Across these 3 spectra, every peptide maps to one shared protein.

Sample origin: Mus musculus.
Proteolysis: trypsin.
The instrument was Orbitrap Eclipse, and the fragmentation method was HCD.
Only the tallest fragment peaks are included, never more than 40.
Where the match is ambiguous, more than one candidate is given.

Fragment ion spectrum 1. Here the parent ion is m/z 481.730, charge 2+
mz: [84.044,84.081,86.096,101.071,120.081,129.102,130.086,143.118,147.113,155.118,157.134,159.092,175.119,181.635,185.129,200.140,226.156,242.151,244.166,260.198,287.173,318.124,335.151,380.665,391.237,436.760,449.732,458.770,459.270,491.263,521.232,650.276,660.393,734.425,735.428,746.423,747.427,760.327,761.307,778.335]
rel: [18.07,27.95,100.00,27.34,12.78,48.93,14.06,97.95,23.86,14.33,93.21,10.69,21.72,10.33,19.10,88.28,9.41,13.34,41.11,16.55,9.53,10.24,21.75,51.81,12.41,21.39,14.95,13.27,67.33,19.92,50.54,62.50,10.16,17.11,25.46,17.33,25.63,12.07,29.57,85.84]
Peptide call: ALQEWC(+57.02)R
Confidence: very strong
Matched peaks: 86.10 = immonium L/I, 157.13 = a2, 778.34 = y5, 650.28 = y4, 380.67 = y5-H2O²⁺, 521.23 = y3, 761.31 = y5-NH3, 101.07 = immonium Q, 335.15 = y2, 175.12 = y1, 185.13 = b2, 84.04 = immonium E-H2O, 242.15 = internal-LQ, 760.33 = y5-H2O, 159.09 = immonium W, 318.12 = y2-NH3

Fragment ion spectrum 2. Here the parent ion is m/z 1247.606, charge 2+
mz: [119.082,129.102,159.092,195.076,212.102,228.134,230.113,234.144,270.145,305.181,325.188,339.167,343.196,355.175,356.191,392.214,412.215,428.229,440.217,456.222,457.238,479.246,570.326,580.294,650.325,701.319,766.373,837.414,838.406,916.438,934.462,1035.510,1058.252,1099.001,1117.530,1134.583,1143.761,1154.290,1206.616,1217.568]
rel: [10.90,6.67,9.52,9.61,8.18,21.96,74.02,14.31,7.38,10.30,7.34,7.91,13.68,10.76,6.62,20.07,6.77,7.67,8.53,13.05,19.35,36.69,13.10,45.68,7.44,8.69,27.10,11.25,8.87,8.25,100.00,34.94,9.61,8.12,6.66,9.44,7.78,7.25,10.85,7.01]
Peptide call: TQLNLNSESSNTAVTPAWTSSASK
Confidence: very strong
Matched peaks: 934.46 = y9, 230.11 = b2, 580.29 = y6, 479.25 = y5, 1035.51 = y10, 766.37 = y7, 228.13 = internal-LN, 392.21 = y4, 457.24 = b4, 234.14 = y2, 343.20 = b3, 570.33 = b5, 456.22 = internal-TPAW, 837.41 = y8, 355.18 = internal-PAW, 305.18 = y3, 159.09 = immonium W, 1134.58 = y11, 440.22 = b4-NH3, 212.10 = b2-H2O, 270.15 = internal-TPA, 325.19 = b3-H2O, 129.10 = y1-H2O, 356.19 = internal-QLN

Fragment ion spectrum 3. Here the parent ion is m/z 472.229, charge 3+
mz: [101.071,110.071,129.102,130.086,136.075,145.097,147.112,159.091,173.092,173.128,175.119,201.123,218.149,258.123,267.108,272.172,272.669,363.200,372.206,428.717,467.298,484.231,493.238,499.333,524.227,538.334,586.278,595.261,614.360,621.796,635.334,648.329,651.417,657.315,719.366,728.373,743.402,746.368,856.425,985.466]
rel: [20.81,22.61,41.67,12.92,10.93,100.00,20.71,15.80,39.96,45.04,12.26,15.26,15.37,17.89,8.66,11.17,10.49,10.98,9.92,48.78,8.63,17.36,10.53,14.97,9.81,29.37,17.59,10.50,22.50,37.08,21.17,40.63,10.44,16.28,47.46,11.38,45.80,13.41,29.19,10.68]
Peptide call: TAAWEHAGGNTTAK
Confidence: very strong
Matched peaks: 145.10 = a2, 428.72 = y9²⁺, 719.37 = y8, 129.10 = y1-H2O, 648.33 = y7, 173.09 = b2, 621.80 = y12²⁺, 856.43 = y9, 110.07 = immonium H, 147.11 = y1, 258.12 = internal-AW, 586.28 = y11²⁺, 484.23 = y10-H2O²⁺, 657.32 = y13²⁺, 159.09 = immonium W, 218.15 = y2, 201.12 = y2-NH3, 130.09 = y1-NH3, 985.47 = y10, 493.24 = y10²⁺, 524.23 = internal-AWEH, 267.11 = internal-EH

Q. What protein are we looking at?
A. MICAL-like protein 2 (Micall2, Q3TN34).

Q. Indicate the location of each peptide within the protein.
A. ALQEWCR (6-12), TAAWEHAGGNTTAK (290-303), TQLNLNSESSNTAVTPAWTSSASK (394-417).

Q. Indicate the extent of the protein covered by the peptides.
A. 4%, that is 45 of 1009 residues.